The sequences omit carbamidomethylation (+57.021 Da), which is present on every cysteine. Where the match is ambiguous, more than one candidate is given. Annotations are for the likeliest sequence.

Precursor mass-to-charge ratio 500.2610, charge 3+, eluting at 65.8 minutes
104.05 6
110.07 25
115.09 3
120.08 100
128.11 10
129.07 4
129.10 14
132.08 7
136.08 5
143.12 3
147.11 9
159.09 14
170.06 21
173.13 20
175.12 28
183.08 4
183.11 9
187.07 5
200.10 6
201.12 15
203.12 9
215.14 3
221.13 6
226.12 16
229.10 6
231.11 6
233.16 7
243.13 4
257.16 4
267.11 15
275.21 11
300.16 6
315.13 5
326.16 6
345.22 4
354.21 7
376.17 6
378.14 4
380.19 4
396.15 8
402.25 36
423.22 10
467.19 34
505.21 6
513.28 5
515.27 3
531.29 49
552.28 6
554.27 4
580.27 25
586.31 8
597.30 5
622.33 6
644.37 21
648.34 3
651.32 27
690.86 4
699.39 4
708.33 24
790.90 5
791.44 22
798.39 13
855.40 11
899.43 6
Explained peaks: {"y1": 175.12, "y3": 345.22, "y4": 402.25, "y5": 531.29, "y6": 644.37, "y7": 791.44, "b2": 267.11, "b3": 396.15, "b4": 467.19, "b5": 580.27, "b6": 708.33, "b7": 855.40, "y2-NH3": 257.16, "y5-H2O": 513.28, "b3-H2O": 378.14, "a5": 552.28, "int GA": 129.07, "int EG": 187.07, "int LE-CO": 215.14, "int LE": 243.13, "int LEG": 300.16, "immonium H": 110.07, "immonium F": 120.08}
Match: HEEAIQFLEGAVR
Certainty: very strong
Modifications: none | Elemental formula: C66H103N19O21 | Precursor error: +2.4 ppm | Share of listed intensity explained: 56% | Observed mass: 1497.761 Da
Likely interfering peptide: VTFPMFEK, charge 2, m/z 499.75; its peaks: y1 147.11, b2 201.12, y3 423.22, y4 554.27, y5 651.32, y6 798.39, y7 899.43

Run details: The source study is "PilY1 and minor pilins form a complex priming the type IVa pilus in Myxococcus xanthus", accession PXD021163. This one is from Myxococcus xanthus DK 1622. Protein cleavage by trypsin. Acquisition instrument: Q Exactive.